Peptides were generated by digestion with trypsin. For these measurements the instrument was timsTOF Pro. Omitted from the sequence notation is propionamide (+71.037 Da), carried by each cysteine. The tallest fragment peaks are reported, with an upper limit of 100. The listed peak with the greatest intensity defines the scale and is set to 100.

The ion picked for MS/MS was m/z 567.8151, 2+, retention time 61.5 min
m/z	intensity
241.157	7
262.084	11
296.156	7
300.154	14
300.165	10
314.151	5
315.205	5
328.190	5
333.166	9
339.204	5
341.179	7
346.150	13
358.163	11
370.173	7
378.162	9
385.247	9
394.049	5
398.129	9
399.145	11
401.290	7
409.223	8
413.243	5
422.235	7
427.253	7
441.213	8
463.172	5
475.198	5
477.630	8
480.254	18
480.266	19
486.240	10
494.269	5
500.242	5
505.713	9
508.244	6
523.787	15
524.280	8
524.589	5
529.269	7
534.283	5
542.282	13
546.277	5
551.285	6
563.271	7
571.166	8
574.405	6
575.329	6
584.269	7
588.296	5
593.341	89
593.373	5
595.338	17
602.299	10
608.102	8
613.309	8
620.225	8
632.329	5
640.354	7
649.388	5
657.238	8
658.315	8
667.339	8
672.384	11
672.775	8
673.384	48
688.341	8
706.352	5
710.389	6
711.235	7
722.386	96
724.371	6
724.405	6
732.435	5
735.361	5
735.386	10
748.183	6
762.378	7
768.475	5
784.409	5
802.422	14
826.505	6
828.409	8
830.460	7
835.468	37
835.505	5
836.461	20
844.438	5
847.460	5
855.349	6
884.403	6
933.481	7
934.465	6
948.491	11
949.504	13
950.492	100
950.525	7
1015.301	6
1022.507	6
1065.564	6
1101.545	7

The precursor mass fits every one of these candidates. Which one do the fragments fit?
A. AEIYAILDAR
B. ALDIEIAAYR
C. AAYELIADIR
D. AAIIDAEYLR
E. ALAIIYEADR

B

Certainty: near certain, 99%
Ions assigned: 300.154 = b3, 358.163 = DIE internal, 385.247 = a4, 409.223 = y3, 413.243 = b4, 427.253 = IEIA internal, 480.254 = y4, 523.787 = y9-NH3++, 524.280 = b5-H2O, 542.282 = b5, 593.341 = y5, 722.386 = y6, 835.468 = y7, 933.481 = y8-NH3, 950.492 = y8